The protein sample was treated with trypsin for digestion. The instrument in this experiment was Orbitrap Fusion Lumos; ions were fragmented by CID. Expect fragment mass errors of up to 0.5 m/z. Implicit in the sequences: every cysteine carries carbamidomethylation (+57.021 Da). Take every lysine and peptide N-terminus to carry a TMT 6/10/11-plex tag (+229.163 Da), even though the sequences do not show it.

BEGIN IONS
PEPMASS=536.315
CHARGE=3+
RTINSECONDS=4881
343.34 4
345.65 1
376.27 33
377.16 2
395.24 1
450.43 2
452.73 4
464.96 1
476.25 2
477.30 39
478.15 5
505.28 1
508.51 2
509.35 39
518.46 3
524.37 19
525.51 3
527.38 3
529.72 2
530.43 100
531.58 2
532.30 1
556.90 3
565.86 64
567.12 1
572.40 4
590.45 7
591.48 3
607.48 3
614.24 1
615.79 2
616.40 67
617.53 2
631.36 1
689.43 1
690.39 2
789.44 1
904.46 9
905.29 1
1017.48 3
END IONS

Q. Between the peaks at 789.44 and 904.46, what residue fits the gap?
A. The gap is 115.02, which matches aspartate (D), residue mass 115.03.

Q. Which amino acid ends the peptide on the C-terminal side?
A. K (lysine).

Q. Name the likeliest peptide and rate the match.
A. ETTEVDLLTK
Confidence: very high
Not ruled out: nothing close

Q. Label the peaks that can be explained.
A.
376.27,y1
477.30,y2
590.45,y3
789.44,b5
904.46,b6
452.73,b6(2+)
1017.48,b7
509.35,b7(2+)
565.86,b8(2+)
616.40,b9(2+)
572.40,y3-H2O
556.90,b8-H2O(2+)
607.48,b9-H2O(2+)
530.43,parent-H2O(3+)
377.16,y1+i
478.15,y2+i
591.48,y3+i
905.29,b6+i